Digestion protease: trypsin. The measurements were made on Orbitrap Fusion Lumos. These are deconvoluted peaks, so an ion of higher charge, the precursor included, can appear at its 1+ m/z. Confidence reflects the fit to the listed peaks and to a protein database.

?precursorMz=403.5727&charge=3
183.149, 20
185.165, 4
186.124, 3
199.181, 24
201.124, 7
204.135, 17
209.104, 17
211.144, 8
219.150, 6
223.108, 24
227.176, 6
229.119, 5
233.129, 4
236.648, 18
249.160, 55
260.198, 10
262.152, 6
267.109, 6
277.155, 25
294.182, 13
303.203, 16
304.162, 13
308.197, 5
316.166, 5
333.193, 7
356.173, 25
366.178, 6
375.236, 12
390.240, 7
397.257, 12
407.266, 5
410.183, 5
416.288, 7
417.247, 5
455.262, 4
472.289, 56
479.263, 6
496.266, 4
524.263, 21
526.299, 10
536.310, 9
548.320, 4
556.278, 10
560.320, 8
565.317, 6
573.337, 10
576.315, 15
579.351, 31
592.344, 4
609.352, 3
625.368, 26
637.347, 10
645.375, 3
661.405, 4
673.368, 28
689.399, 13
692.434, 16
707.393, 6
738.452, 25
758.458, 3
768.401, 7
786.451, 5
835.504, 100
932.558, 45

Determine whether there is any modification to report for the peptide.
None to report.

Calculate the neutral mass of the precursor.
Applying (m/z − 1.00728) × 3 yields 1207.696 Da.

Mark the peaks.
{"a2": 249.16, "y2": 260.20, "b2": 277.16, "internal-PPL": 308.20, "internal-VEH": 366.18, "y3": 397.26, "internal-PPLV": 407.27, "internal-LVEH": 479.26, "y4": 526.30, "internal-PPLVE": 536.31, "y9^2": 548.32, "internal-PLVEH": 576.32, "y5": 625.37, "internal-PPLVEH": 673.37, "internal-PLVEHL": 689.40, "y6": 738.45, "y7": 835.50, "y8": 932.56}

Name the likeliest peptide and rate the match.
IYPPLVEHLK (0.99)

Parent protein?
Pre-rRNA-processing protein PNO1 (PNO1, Q99216), residues 116 to 125.

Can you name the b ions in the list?
b2.

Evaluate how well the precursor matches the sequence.
The theoretical value, m/z 403.5728, yields a relative error of -0.2 ppm.

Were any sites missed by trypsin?
Missed cleavages: none.